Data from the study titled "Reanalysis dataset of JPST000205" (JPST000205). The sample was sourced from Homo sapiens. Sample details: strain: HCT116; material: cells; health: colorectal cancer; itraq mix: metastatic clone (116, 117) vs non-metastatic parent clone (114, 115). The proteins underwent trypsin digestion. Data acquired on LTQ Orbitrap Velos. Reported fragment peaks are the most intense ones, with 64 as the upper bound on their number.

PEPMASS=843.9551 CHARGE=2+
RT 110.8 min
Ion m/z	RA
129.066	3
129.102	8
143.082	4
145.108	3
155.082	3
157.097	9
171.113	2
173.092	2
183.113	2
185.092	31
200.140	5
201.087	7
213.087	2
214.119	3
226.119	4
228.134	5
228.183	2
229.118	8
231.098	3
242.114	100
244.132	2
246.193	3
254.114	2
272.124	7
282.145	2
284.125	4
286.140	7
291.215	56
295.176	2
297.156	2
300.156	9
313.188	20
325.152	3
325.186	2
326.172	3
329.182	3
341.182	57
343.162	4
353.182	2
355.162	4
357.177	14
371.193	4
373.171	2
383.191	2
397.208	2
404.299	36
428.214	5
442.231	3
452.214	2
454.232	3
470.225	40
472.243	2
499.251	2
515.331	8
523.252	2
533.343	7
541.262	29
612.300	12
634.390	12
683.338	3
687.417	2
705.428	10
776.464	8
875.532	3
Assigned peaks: {"291.215": "y1 +K[iTRAQ4plex]", "404.299": "y2 +I", "533.343": "y3 +E", "634.390": "y4 +T", "705.428": "y5 +A", "776.464": "y6 +A", "875.532": "y7 +V", "185.092": "b2 +[Acetyl]-AA", "242.114": "b3 +G", "341.182": "b4 +V", "470.225": "b5 +E", "541.262": "b6 +A", "612.300": "b7 +A", "683.338": "b8 +A", "515.331": "y3-H2O", "687.417": "y5-H2O", "452.214": "b5-H2O", "523.252": "b6-H2O", "157.097": "a2", "214.119": "a3", "313.188": "a4", "442.231": "a5", "129.066": "int. AG", "143.082": "int. AA", "155.082": "int. AT-H2O", "171.113": "int. VA", "173.092": "int. AT", "201.087": "int. EA", "213.087": "int. TE-H2O", "228.134": "int. AGV", "229.118": "int. VE", "231.098": "int. TE", "254.114": "int. EAA-H2O", "272.124": "int. EAA", "282.145": "int. VEA-H2O", "286.140": "int. GVE", "300.156": "int. VEA", "343.162": "int. EAAA", "357.177": "int. AGVE", "371.193": "int. VEAA", "373.171": "int. AATE"}
Shortlist: {"[Acetyl]-AAGVEAAAEVAATEIK[iTRAQ4plex]": "99%"}
PTMs: acetylation on the N-terminus and an iTRAQ 4-plex tag on K16; Chemical formula: C70[13C]3H123N18[15N]O26; Calculated monoisotopic mass: 1685.8958 Da; Error: -0.1 ppm; Cleavages seen: 14 of 15; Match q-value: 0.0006; Organism: Homo sapiens; Neutral mass: 1685.896 Da; Order not fixed by the main ion series: A1-A2